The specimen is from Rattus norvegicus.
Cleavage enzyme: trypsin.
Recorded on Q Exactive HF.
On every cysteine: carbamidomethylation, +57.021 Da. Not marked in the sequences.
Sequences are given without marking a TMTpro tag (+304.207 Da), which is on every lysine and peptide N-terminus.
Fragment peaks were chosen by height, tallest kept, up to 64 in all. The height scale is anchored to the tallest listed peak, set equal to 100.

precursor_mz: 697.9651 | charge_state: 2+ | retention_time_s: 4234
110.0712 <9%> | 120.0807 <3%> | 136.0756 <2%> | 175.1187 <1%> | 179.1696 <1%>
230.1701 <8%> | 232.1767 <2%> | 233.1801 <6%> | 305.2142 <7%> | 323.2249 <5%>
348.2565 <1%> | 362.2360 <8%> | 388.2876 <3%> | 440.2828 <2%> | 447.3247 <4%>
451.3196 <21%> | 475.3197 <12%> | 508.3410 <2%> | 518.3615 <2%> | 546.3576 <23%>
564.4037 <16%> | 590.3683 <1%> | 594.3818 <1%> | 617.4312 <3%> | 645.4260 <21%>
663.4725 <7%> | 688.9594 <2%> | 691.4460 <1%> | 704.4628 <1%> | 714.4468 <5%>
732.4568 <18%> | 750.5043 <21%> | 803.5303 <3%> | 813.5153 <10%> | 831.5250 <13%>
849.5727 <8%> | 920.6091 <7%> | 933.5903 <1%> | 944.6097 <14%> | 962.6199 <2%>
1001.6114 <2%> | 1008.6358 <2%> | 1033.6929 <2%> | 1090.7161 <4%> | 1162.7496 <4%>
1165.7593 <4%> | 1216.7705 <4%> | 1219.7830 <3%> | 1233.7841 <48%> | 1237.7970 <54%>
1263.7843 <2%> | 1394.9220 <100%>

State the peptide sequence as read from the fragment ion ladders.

The precursor has m/z 697.9651 and charge 2+, which gives a neutral mass of 1393.916 Da.

y series read C-terminus first; origin at water plus a proton (19.018):
y1 451.3196: +432.3018 = K(+304.21)
y2 564.4037: +113.0841 = L/I
y3 663.4725: +99.0688 = V
y4 750.5043: +87.0318 = S
y5 849.5727: +99.0684 = V
y6 920.6091: +71.0364 = A
y7 1033.6929: +113.0838 = L/I
From the end of the y ladder to the whole peptide (MH+): 361.23 = G with the terminal +304.21

b series | from N-terminus | start H+ (1.007):
b1 362.2360: +361.2287 = G with the terminal +304.21
b2 475.3197: +113.0837 = L/I
b3 546.3576: +71.0379 = A
b4 645.4260: +99.0684 = V
b5 732.4568: +87.0308 = S
b6 831.5250: +99.0682 = V
b7 944.6097: +113.0847 = L/I
The whole peptide (MH+ - H2O) lies 432.30 above the last b ion, matching K(+304.21)

It matches GLAVSVLK, which is 1393.915 Da by calculation. Telling L from I takes more than these masses.

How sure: 99%
Peaks accounted for: 305.21 = cleaved tag | 362.24 = b1 | 447.32 = a2 | 451.32 = y1 | 475.32 = b2 | 508.34 = y7-18^2+ | 518.36 = a3 | 546.36 = b3 | 564.40 = y2 | 617.43 = a4 | 645.43 = b4 | 663.47 = y3 | 688.96 = p-18^2+ | 704.46 = a5 | 714.45 = b5-18 | 732.46 = b5 | 750.50 = y4 | 803.53 = a6 | 813.52 = b6-18 | 831.53 = b6 | 849.57 = y5 | 920.61 = y6 | 944.61 = b7 | 1033.69 = y7 | 1394.92 = p